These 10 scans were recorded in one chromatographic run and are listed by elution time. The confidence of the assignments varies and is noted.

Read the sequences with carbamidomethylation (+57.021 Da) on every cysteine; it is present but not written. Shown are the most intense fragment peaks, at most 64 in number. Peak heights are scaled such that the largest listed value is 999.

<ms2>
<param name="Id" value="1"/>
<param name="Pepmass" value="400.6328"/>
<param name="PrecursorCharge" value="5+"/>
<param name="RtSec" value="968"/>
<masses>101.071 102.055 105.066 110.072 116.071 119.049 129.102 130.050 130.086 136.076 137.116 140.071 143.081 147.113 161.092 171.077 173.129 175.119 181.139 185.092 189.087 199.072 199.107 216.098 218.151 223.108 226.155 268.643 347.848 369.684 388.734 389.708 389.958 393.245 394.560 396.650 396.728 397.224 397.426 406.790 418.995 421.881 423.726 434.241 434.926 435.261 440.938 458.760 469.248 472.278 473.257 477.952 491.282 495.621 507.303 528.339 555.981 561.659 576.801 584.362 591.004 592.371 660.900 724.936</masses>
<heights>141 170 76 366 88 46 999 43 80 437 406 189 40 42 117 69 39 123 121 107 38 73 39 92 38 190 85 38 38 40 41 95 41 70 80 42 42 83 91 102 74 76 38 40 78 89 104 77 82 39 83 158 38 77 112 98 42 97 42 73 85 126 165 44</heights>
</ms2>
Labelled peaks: y1 = 147.113; y8++ = 528.339; y9++ = 592.371; y10++ = 660.900; y10+++ = 440.938; y11++ = 724.936; y12+++ = 507.303; y13+++ = 561.659; y1-H2O = 129.102; y1-NH3 = 130.086; prec-NH3^5 = 397.224; Imm-Q = 101.071; Imm-H = 110.072; Imm-Y = 136.076; prec-NH3^5 M+1 = 397.426
Proposed sequence: KTSYAQHQQVRQIRKK (90%)
From protein: Small ribosomal subunit protein eS1 (RPS3A, P61247)
Order taken from the database: K1-S3, Q9-K15

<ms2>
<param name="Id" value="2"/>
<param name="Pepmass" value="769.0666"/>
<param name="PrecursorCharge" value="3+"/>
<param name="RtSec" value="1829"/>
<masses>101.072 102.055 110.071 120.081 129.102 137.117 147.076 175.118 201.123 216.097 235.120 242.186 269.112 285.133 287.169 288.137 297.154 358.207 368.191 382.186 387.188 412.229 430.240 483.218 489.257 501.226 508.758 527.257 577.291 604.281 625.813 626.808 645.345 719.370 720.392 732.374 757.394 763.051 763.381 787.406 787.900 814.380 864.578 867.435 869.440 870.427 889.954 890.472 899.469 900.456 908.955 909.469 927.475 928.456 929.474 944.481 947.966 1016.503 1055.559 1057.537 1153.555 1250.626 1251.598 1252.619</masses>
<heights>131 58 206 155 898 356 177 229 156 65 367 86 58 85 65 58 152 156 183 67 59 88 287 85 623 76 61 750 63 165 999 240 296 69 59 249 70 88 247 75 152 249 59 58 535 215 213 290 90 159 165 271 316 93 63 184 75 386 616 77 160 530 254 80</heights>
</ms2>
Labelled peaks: y1 = 175.118; y3 = 489.257; y4 = 604.281; y5 = 732.374; y6 = 869.440; y7 = 1016.503; y7++ = 508.758; y8 = 1153.555; y8++ = 577.291; y9 = 1250.626; y9++ = 625.813; y14++ = 889.954; b4 = 412.229; b5 = 527.257; b8 = 814.380; b9 = 927.475; b10 = 1055.559; b12++ = 645.345; b14++ = 787.406; b16++ = 908.955; b9-H2O = 909.469; b16-NH3++ = 900.456; b18-NH3++ = 1057.537; a9 = 899.469; prec-H2O+++ = 763.051; prec-NH3+++ = 763.381; int(PH) = 235.120; int(LK) = 242.186; int(HF) = 285.133; int(GMV) = 288.137; int(PHF) = 382.186; Imm-Q = 101.072; Imm-H = 110.071; Imm-F = 120.081
Proposed sequence: APSRN[+0.9840]GMVLKPHFHKDWQR (99%)
From protein: Large ribosomal subunit protein eL13 (RPL13, P26373)
Order taken from the database: A1-R4, G6-V8, W17-Q18

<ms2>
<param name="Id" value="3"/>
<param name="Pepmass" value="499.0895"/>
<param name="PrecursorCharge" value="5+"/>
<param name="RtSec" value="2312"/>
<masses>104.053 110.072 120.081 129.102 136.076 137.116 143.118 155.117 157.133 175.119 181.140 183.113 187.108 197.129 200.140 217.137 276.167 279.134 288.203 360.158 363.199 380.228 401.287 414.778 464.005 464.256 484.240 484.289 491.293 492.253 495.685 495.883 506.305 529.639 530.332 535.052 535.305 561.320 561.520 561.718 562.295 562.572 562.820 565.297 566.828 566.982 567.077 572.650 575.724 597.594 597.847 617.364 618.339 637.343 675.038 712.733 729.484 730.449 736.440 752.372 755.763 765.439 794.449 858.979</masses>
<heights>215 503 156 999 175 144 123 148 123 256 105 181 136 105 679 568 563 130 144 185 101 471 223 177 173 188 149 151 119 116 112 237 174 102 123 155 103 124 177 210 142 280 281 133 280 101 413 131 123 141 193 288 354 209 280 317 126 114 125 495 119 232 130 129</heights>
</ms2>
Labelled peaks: y1 = 175.119; y2 = 288.203; y3 = 401.287; y4 = 530.332; y5 = 617.364; y6 = 730.449; y12++ = 736.440; y12+++ = 491.293; y13+++ = 529.639; y14+++ = 572.650; y15+++ = 618.339; y17+++ = 675.038; y18+++ = 712.733; b7-NH3++ = 380.228; a2 = 200.140; prec-NH3^5 = 495.685; Imm-H = 110.072; prec-NH3^5 M+1 = 495.883
Proposed sequence: NIKLGIHEDSQNRKKLSELLR (99%)
From protein: Heat shock protein HSP 90-alpha (HSP90AA1, P07900)
Order taken from the database: N1-K3, G5-I6, S10-K15

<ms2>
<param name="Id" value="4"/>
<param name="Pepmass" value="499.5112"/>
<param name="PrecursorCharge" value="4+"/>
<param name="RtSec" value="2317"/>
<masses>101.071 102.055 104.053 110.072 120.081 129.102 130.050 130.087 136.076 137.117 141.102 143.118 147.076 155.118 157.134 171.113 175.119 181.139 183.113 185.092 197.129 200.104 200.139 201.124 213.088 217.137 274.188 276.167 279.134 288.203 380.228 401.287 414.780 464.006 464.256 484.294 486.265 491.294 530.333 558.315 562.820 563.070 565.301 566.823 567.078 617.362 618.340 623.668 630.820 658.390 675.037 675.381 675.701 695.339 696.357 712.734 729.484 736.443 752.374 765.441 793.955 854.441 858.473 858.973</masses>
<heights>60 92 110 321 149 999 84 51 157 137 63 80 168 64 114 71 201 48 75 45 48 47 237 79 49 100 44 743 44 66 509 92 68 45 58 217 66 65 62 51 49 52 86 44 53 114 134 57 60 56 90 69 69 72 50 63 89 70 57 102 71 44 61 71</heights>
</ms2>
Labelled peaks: y1 = 175.119; y6++ = 380.228; y8++ = 486.265; y10++ = 565.301; y11++ = 630.820; y12++ = 695.339; b2 = 276.167; Imm-E = 102.055; Imm-M = 104.053; Imm-F = 120.081
Proposed sequence: KFAMKEMGTPDVRIDTR (90%)
From protein: Large ribosomal subunit protein eL31 (RPL31, P62899)
Order taken from the database: K1-F2, A3-K5, G8-T9, P10-D11, V12-T16

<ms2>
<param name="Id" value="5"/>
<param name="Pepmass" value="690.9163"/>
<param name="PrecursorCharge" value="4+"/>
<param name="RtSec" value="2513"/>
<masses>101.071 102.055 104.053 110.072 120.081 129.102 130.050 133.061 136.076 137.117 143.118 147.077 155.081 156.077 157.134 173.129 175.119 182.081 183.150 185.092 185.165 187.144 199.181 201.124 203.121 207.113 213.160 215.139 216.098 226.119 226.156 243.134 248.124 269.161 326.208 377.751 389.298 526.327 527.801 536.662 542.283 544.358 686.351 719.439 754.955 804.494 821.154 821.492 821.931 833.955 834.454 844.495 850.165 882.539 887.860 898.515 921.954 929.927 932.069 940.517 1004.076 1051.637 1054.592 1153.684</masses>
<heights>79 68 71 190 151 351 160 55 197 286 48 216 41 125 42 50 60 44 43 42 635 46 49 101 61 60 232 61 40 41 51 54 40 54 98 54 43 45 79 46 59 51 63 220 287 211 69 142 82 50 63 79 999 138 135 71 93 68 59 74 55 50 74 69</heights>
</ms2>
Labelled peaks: y1 = 175.119; y5 = 544.358; y7++ = 377.751; y14++ = 719.439; y15++ = 754.955; y16++ = 804.494; y16+++ = 536.662; y18++ = 882.539; y19++ = 932.069; y25+++ = 821.154; y26+++ = 850.165; y27+++ = 887.860; b2 = 213.160; b9 = 898.515; b11 = 1054.592; b11++ = 527.801; b21++ = 1004.076; a2 = 185.165; int(IS-CO) = 173.129; int(IS) = 201.124; int(KP) = 226.156; y25+++ M+1 = 821.492
Proposed sequence: VISSANRAVVGVVAGGGRIDKPILKAGR (90%)
From protein: Large ribosomal subunit protein uL2 (RPL8, P62917)
Order taken from the database: S4-V9, G15-K21, P22-I23, L24-G27

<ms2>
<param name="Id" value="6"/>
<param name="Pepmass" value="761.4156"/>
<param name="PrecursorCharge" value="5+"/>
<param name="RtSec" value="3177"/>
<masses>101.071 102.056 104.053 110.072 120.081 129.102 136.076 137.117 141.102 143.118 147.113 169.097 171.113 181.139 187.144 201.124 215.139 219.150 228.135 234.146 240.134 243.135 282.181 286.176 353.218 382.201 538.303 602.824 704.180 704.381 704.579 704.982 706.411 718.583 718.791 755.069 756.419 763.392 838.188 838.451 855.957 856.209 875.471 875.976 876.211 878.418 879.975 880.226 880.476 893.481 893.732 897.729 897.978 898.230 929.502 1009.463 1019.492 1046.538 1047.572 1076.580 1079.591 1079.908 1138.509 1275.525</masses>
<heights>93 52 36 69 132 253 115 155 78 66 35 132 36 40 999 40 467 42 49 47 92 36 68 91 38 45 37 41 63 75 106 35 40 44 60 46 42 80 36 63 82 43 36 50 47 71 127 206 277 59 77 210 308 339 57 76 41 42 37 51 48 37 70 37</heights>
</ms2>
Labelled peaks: y1 = 147.113; y2 = 234.146; y7 = 763.392; y7++ = 382.201; y8 = 878.418; y9 = 1009.463; y10 = 1138.509; y31^5 = 704.180; b2 = 215.139; b3 = 286.176; y1-H2O = 129.102; a2 = 187.144; int(APA) = 240.134; int(IAP) = 282.181; int(IAPA) = 353.218; Imm-Q = 101.071; Imm-E = 102.056; Imm-M = 104.053; y31^5 M+1 = 704.381; y31^5 M+2 = 704.579
Proposed sequence: TIAPALVSKKLNVTEQEKIDKLMIEMDGTENKSK as its M+1 isotope (60%)

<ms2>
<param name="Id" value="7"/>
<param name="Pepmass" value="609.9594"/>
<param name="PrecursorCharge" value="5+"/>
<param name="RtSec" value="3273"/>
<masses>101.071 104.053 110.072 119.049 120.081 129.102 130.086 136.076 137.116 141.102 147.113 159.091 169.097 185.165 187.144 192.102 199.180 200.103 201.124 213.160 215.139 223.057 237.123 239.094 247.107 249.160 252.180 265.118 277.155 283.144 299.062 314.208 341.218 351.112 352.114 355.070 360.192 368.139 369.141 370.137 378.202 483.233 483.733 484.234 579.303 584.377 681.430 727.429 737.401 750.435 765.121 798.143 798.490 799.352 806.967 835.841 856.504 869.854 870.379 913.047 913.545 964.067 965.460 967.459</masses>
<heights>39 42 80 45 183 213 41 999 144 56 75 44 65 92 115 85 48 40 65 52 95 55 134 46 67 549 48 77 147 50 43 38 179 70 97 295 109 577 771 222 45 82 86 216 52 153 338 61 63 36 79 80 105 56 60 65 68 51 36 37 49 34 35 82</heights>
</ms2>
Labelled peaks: y1 = 147.113; y6 = 584.377; y7 = 681.430; y7++ = 341.218; y20+++ = 727.429; y21+++ = 765.121; y22+++ = 798.143; y23+++ = 835.841; b2 = 277.155; y1-H2O = 129.102; y1-NH3 = 130.086; a2 = 249.160; int(TLV) = 314.208; int(LYT-H2O) = 360.192; int(LYT) = 378.202; Imm-Q = 101.071; Imm-Y = 136.076
Proposed sequence: YLYTLVITDKEKAEKLKQSLPPGLAVK (85%)
From protein: Large ribosomal subunit protein eL38 (RPL38, P63173)
Order taken from the database: Y1-L2, Y3-T4, T8-L20, P22-V26

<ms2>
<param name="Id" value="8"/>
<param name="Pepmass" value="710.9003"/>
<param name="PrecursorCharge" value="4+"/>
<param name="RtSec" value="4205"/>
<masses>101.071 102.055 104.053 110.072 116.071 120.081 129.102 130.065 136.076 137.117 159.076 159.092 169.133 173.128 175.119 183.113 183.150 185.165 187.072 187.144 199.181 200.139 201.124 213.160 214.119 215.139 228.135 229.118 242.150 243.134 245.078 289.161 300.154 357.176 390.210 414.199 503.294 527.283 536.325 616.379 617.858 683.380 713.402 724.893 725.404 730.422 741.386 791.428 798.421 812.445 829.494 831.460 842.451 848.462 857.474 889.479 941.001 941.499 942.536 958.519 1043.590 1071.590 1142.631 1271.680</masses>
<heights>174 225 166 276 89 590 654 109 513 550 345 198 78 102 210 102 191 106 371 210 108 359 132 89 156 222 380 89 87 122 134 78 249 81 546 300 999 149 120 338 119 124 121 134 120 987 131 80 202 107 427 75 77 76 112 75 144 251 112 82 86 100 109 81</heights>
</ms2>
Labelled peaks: y1 = 175.119; y2 = 289.161; y3 = 390.210; y4 = 503.294; y5 = 616.379; y6 = 730.422; y7 = 829.494; b2 = 187.072; b3 = 300.154; b4 = 414.199; b5 = 527.283; b9 = 941.499; b18-H2O++ = 941.001; a2 = 159.076; int(VT-CO) = 173.128; int(VT-H2O) = 183.113; int(IV-CO) = 185.165; int(TI-CO) = 187.144; int(LN-CO) = 200.139; int(VT) = 201.124; int(IV) = 213.160; int(VN) = 214.119; int(TI) = 215.139; int(LN) = 228.135; int(EV) = 229.118; int(IE) = 243.134; int(DE) = 245.078; int(NIE) = 357.176; Imm-E = 102.055
Proposed sequence: DALNIETAIKTKGVDEVTIVNILTNR (90%)
From protein: Annexin A2 (ANXA2, P07355)
Order taken from the database: D1-A2, E6-I9, K10-I19

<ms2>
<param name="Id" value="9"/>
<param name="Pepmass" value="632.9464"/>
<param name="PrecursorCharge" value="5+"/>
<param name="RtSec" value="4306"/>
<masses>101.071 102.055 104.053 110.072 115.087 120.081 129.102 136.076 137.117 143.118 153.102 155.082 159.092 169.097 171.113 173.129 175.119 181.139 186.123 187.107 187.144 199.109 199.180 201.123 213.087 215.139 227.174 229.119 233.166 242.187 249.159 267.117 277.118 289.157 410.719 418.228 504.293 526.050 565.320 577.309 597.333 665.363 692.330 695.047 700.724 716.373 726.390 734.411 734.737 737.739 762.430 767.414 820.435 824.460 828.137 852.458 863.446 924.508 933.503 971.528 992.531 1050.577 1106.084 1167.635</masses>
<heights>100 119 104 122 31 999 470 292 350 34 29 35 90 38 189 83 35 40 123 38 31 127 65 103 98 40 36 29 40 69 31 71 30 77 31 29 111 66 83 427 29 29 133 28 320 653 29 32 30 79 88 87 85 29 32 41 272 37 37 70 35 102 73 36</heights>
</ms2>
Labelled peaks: y1 = 175.119; y5 = 577.309; y5++ = 289.157; y6 = 692.330; y7 = 820.435; y7++ = 410.719; y8 = 933.503; y10++ = 565.320; y19++ = 1050.577; y19+++ = 700.724; y20+++ = 734.411; b4 = 504.293; b6 = 716.373; b7 = 863.446; b20-NH3++ = 1106.084; int(PG) = 155.082; int(PA) = 169.097; int(PT-CO) = 171.113; int(IS-CO) = 173.129; int(PT) = 199.109; int(IS) = 201.123; int(PD) = 213.087; int(DI) = 229.119; int(LK) = 242.187; Imm-F = 120.081
Proposed sequence: IRSFPDFPTPGVVFRDISPVLKDPASFR (90%)
From protein: Adenine phosphoribosyltransferase (APRT, P07741)
Order taken from the database: I1-F4, P5-D6, P10-S18, P19-V20, P24-F27

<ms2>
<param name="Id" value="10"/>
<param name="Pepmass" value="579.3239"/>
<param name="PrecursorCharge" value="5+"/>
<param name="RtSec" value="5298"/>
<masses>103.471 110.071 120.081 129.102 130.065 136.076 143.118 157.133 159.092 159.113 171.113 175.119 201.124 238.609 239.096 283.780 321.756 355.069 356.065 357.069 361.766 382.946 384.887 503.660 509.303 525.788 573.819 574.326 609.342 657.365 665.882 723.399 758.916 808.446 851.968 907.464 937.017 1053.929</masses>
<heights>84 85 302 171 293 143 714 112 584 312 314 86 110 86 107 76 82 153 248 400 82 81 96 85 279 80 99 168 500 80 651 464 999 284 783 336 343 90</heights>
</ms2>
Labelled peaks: y1 = 175.119; y8++ = 509.303; y9++ = 573.819; y10++ = 609.342; y11++ = 665.882; y12++ = 723.399; y13++ = 758.916; y14++ = 808.446; y15++ = 851.968; y17++ = 937.017; b8 = 907.464; y11-NH3++ = 657.365; int(IG-CO) = 143.118; int(IG) = 171.113; int(LS) = 201.124; Imm-Y = 136.076; Imm-W = 159.092
Proposed sequence: LKGYTSWAIGLSVADLAESIMKNLRR (90%)
From protein: L-lactate dehydrogenase A chain (LDHA, P00338)
Order taken from the database: L1-A8, G10-L11, S19-R25

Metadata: Material from Homo sapiens was analysed. Sample details: material: cell lysate; method: SILAC, Q Exactive; silac pair: MCF-10A vs MCF-7. The peptides result from digestion with trypsin. Peptides were fragmented with HCD.